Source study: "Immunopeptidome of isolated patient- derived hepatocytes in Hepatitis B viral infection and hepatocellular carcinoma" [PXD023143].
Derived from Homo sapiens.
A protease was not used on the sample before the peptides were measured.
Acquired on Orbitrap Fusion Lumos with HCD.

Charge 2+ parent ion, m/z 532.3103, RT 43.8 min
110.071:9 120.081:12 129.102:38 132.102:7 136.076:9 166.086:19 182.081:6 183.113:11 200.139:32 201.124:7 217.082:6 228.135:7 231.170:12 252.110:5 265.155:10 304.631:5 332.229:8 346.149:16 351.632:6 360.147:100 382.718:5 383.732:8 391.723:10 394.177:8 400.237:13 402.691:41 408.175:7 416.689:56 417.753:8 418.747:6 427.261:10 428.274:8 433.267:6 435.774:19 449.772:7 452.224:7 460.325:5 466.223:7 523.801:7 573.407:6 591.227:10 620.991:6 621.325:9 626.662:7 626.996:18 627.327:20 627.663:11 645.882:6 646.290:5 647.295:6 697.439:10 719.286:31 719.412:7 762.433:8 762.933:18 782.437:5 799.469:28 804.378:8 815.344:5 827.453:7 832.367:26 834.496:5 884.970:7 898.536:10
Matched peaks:
m/z 120.081: imm F
m/z 166.086: y1
m/z 183.113: b2-NH3
m/z 200.139: b2
m/z 265.155: y2
m/z 391.723: b7-NH3(2+)
m/z 400.237: b7(2+)
m/z 449.772: b8(2+)
m/z 523.801: p-NH3(2+)
m/z 782.437: b7-NH3
m/z 799.469: b7
m/z 898.536: b8
Proposed peptide: KAKLTEQVF
Chance of being right: 90%
Lower-ranked matches: none found
PTMs: none; Share of listed intensity explained: 19%; Bond coverage: 3 of 8; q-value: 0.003; Measured neutral mass: 1062.606 Da; Residues the ladder does not order: K1-A2, K3-Q7